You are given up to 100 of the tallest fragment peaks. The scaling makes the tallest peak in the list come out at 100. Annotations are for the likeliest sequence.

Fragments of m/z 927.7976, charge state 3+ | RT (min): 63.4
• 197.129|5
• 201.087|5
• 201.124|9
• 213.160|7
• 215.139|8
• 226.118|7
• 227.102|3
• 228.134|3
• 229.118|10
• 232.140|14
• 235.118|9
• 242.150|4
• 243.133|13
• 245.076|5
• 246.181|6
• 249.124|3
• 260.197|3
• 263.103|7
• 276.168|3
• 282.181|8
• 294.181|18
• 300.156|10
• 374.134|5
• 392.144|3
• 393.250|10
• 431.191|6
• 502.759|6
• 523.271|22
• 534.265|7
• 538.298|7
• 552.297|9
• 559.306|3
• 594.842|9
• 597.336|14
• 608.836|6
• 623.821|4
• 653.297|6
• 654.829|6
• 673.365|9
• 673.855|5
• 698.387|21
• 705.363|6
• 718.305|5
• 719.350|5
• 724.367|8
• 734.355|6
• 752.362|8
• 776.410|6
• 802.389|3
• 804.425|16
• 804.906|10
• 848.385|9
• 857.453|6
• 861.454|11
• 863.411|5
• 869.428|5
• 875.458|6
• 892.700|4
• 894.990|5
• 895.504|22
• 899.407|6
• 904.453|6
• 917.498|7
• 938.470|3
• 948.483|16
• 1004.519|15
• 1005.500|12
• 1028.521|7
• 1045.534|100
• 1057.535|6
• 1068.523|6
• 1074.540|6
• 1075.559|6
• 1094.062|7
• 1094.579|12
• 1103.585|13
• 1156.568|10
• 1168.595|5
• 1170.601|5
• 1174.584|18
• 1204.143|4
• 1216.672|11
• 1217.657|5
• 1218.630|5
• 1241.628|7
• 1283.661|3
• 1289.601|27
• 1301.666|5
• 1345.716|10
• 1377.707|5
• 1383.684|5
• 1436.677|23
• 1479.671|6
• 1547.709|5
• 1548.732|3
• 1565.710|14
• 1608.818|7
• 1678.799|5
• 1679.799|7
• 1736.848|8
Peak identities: 197.129: y3²⁺, 201.087: internal AE, 201.124: internal VE-CO, 213.160: internal VL, 215.139: internal LE-CO, 227.102: internal EP, 229.118: internal VE, 235.118: internal PH, 243.133: internal LE, 245.076: internal DE, 263.103: internal FD, 276.168: y2-H2O, 294.181: y2, 300.156: b3, 374.134: internal EFD-H2O, 392.144: internal EFD, 393.250: y3, 502.759: b10²⁺, 523.271: y9²⁺, 534.265: b5, 552.297: b11²⁺, 597.336: y5, 608.836: b12²⁺, 653.297: internal PSYTGF, 673.365: b13²⁺, 698.387: y6, 776.410: b8, 857.453: b9-H2O, 861.454: y7, 875.458: b9, 948.483: y8, 1004.519: b10, 1028.521: y9-NH3, 1045.534: y9, 1103.585: b11, 1156.568: y10-H2O, 1174.584: y10, 1216.672: b12, 1241.628: y22²⁺, 1289.601: y11, 1345.716: b13, 1436.677: y12, 1547.709: y13-H2O, 1565.710: y13, 1678.799: y14, 1679.799: y14+i, 1736.848: b16
Best candidate: VAEPHGGKVEVLEFDEPSYTGFVFK (very high)
Calculated monoisotopic mass: 2780.3697 Da | Error: +0.4 ppm | Intensity explained: 62% | Cleavages seen: 17 of 24 | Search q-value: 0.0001 | Order taken from the database: V1-E3, P4-H5, G6-K8, G21-F22, F24-K25

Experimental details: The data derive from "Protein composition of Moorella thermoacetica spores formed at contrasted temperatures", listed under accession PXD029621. The sample comes from Moorella thermoacetica ATCC 39073. Conditions of this sample: strain: ATCC 39073; material: spores; treatment: sporulation at 55 °C; medium: meat liver agar; extract: total spore protein extract. Proteins were proteolysed with trypsin. Mass spectrometer Exactive Plus, fragmentation HCD.